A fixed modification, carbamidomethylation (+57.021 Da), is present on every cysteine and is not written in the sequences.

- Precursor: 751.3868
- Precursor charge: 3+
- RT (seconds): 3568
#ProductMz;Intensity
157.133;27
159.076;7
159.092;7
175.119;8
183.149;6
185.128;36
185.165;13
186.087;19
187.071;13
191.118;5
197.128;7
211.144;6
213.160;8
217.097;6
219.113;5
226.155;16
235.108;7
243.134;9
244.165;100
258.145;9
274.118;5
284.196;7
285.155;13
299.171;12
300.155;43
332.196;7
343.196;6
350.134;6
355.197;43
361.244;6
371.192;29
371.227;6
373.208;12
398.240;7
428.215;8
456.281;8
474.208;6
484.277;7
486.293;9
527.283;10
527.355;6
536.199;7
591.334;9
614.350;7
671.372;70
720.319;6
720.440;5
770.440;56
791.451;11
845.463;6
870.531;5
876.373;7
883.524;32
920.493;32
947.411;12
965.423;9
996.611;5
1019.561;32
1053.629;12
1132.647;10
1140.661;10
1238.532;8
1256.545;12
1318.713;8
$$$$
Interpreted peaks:
244.17	y2
671.37	y6
770.44	y7
355.20	y3-H2O
185.13	b2
883.52	y8
157.13	a2
186.09	internal GQ
226.16	y2-H2O
285.16	internal VGQ
185.17	internal LV-CO
187.07	internal DA
947.41	b10-H2O
373.21	y3
299.17	internal GQL
1053.63	y10
1256.55	b13
1140.66	y11
965.42	b10
243.13	internal LE
486.29	y4
258.15	internal SGL
428.22	internal GQLE
213.16	internal LV
1238.53	b13-H2O
235.11	internal FS
284.20	internal GLL
332.20	b3
614.35	y5
876.37	b9-H2O
159.08	internal SA
398.24	internal LVGQ
371.23	internal SGLL
720.32	b7
217.10	internal FS-H2O
350.13	internal FSD
219.11	internal AF
996.61	y9
191.12	internal AF-CO
Best match: IAFSDADSSAFSGLLVGQLEPK, probability 0.99
Mods: none | Elemental formula: C101H158N24O34 | Precursor error: +0.6 ppm | Intensity explained: 70% | Bond coverage: 14 of 21 | Protein: PEP-utilising enzyme (VSAL_I1726, B6EN01) | Residues: 96-117 | Species: Aliivibrio salmonicida | Precursor neutral mass: 2251.139 Da
Looks chimeric with: ALDALVETVTETLK/2 at m/z 751.92, with b3 300.16, y3 361.24, b4 371.19, b5 484.28, y5 591.33, y7 791.45, y8 920.49, y9 1019.56, y10 1132.65, y12 1318.71

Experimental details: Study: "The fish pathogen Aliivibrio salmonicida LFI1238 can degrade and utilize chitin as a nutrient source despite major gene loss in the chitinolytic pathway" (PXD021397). The material is from Aliivibrio salmonicida LFI1238. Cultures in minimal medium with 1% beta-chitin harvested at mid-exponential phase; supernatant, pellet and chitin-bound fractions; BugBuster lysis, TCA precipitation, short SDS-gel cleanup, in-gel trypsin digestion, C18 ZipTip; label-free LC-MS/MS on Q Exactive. Experimental condition: strain: LFI1238; medium: minimal medium with 1% beta-chitin as sole carbon source; time: mid-exponential phase. Digestion: trypsin. Instrument = Q Exactive; fragmentation = HCD.